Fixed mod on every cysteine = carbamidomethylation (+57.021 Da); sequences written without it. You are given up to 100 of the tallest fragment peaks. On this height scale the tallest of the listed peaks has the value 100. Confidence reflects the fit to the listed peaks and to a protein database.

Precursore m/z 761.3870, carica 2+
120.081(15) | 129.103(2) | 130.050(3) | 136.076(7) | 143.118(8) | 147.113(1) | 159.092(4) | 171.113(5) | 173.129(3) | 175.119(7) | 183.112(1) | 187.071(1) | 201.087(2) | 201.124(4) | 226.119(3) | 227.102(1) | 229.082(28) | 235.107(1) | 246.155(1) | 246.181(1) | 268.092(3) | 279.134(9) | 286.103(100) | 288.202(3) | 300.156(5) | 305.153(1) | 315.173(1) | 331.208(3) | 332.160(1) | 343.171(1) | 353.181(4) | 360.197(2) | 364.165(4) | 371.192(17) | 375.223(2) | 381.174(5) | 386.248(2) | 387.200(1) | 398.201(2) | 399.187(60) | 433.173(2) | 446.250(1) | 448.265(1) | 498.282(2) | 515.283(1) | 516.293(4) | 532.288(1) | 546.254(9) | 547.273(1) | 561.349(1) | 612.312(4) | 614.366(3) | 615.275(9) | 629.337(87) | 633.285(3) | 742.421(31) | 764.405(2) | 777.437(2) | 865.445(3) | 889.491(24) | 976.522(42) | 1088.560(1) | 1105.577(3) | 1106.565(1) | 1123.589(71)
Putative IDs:
* [+27.9949]-AEGIFSFLPATNAR, fairly confident, 90%
Mods: formylation on the N-terminus | Calculated monoisotopic mass: 1520.7623 Da | Precursor mass error: -1.9 ppm | Share of listed intensity explained: 86% | Bond coverage: 11 of 13 | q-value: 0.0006 | Protein's organism: Sordaria macrospora | Neutral mass: 1520.759 Da | Order taken from the database: A1-E2, A10-T11
Peak assignments:
  286.103 b3
  629.337 y6
  1123.589 y10
  399.187 b4
  976.522 y9
  742.421 y7
  229.082 b2
  889.491 y8
  371.192 a4
  120.081 imm(F)
  546.254 b5
  615.275 b6-H2O
  143.118 internal GI-CO
  175.119 y1
  381.174 b4-H2O
  300.156 internal EGI
  171.113 internal GI
  612.312 y6-NH3
  633.285 b6
  1105.577 y10-H2O
  268.092 b3-H2O
  201.087 a2
  360.197 y3
  1106.565 y10-NH3
  532.288 y5
  246.155 y2
  343.171 y3-NH3
  187.071 internal EG
  235.107 internal FS

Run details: The sample analysed here came from Sordaria macrospora. Sample conditions: material: mycelium; medium: biomalt maize medium (BMM), liquid; time: 3 days growth; extract: anti-TagRFP-T pulldown, in-gel tryptic digest. Proteolysis was carried out with trypsin. MS used: Q Exactive HF. Where isotope peaks gave a fragment's charge, it was converted to its singly charged m/z.